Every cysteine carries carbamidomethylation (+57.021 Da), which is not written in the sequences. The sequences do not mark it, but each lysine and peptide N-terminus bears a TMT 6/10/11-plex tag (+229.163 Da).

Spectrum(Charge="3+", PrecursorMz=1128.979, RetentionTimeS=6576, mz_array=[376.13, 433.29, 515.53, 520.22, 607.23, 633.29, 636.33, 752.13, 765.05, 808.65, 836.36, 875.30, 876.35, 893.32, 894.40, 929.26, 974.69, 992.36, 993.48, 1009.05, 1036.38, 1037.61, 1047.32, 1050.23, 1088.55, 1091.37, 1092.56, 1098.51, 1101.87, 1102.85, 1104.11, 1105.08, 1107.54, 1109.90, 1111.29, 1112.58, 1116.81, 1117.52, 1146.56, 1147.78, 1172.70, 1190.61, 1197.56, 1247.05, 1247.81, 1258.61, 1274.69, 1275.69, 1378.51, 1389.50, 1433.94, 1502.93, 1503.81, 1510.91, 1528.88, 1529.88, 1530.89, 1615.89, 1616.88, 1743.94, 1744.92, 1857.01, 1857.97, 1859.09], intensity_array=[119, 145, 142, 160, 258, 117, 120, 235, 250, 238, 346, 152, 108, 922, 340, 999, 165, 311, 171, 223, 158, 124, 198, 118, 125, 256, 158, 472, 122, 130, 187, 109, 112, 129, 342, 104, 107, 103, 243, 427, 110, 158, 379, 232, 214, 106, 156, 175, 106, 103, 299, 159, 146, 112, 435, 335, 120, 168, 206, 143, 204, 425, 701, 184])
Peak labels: y1 (376.13); y2 (433.29); y3 (520.22); y4 (607.23); y6 (836.36); y7 (893.32); y8 (992.36); y9 (1091.37); y10 (1190.61); y13 (1528.88); y13 2+ (765.05); b8 (1146.56); b10 (1274.69); b13 (1615.89); b14 (1743.94); b15 (1857.01); b15 2+ (929.26); b18 2+ (1098.51); b19 2+ (1147.78); b20 2+ (1197.56); b21 2+ (1247.05); b22 2+ (1275.69); y7-H2O (875.30); b11 or b24 2+ (1389.50); y7-H2O isotope (876.35); y7 isotope (894.40); y8 isotope (993.48); y9 isotope (1092.56); y13 isotope (1529.88); b13 isotope (1616.88)
Sequence: LQDVFNTVGADIIQLPQIVVVGTQSSGK, 99%
Formula: C146[13C]8H256N36[15N]2O46
Monoisotopic mass: 3383.9070 Da
Explained intensity: 60%
Species: Homo sapiens
Measured neutral mass: 3383.915 Da
Order taken from the database: L1-V8, G9-A10, D11-I13, P16-I18, T23-Q24

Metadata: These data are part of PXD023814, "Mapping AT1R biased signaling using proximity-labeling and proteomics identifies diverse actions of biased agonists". The sample comes from Homo sapiens. The sample: material: cells (streptavidin-enriched proximity-labeled proteins); genotype: doxycycline-inducible AT1R-APEX overexpression; extract: biotin-streptavidin enrichment; method: TMT multiplexed labeling, Orbitrap. Enzyme: trypsin. Fragmentation was done with CID. Fragment tolerance: 0.5 m/z.